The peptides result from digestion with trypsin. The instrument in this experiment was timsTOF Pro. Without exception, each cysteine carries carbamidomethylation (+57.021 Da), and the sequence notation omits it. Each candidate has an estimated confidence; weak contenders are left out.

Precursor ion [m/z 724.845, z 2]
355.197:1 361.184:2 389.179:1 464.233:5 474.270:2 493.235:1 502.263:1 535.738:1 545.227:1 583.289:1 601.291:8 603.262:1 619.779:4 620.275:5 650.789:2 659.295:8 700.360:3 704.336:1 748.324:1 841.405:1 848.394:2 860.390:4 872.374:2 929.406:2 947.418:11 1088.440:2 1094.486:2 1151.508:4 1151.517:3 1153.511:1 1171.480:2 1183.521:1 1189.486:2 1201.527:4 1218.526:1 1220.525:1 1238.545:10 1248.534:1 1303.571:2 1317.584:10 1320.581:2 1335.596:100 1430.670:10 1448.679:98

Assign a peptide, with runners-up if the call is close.
#1 IPSGFSCVHSETK [confident, 99%]

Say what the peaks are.
464.233	y4
601.291	y5
700.360	y6
860.390	y7
947.418	y8
1094.486	y9
1151.517	y10
1238.545	y11
619.779	y11^2+
1335.596	y12
355.197	b4
502.263	b5
848.394	b8
1201.527	b11
929.406	y8-H2O
1220.525	y11-H2O
1317.584	y12-H2O
659.295	y12-H2O^2+
1183.521	b11-H2O
474.270	a5
1448.679	precursor
389.179	PSGF internal
620.275	y11^2+ 13C

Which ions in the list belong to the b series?
b4, b5, b8 and b11.

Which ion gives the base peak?
What appears at m/z 1335.596 is y12, namely the last 12 residues (PSGFSCVHSETK), charge 1+.